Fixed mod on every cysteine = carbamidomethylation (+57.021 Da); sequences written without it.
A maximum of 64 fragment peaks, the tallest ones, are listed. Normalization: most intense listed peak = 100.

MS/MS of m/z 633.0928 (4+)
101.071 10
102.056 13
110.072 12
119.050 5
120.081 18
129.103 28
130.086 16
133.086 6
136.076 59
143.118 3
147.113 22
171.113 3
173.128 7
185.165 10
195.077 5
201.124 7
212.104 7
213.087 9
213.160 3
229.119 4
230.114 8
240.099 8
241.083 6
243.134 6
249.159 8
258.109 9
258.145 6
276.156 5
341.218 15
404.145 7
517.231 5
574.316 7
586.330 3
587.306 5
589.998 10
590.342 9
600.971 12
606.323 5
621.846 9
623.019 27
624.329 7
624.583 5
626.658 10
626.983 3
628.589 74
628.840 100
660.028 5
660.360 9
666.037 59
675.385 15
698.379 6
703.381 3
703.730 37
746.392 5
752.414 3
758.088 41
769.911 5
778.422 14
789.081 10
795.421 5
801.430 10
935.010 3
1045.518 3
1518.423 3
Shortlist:
1) QEYLEVQRQLAIQRLQEQEK, probability 99%
Calculated monoisotopic mass: 2528.3347 Da
Mass error: +2.9 ppm
From protein: Hepatocyte growth factor-regulated tyrosine kinase substrate (HGS, O14964)
Residues: 522-541
Order taken from the database: Q1-E2, Q7-L10, I12-L15, Q16-Q18
Peak annotations:
m/z 628.840: precursor-17^4
m/z 628.589: precursor-18^4
m/z 136.076: imm(Y)
m/z 666.037: y(16)^3
m/z 758.088: y(18)^3
m/z 703.730: y(17)^3
m/z 129.103: y(1)-18
m/z 623.019: y(15)^3
m/z 147.113: y(1)
m/z 130.086: y(1)-17
m/z 102.056: imm(E)
m/z 589.998: y(14)^3
m/z 101.071: a(1)
m/z 621.846: y(10)^2
m/z 258.109: b(2)
m/z 240.099: b(2)-18
m/z 230.114: a(2)
m/z 404.145: b(3)-17
m/z 201.124: internal EV-28
m/z 258.145: y(2)-18
m/z 241.083: b(2)-17
m/z 243.134: internal LE
m/z 517.231: b(4)-17
m/z 276.156: y(2)
m/z 229.119: internal EV
m/z 935.010: b(15)^2
m/z 586.330: y(9)^2

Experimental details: The material is from Homo sapiens. Digest: trypsin. Dissociation method: HCD.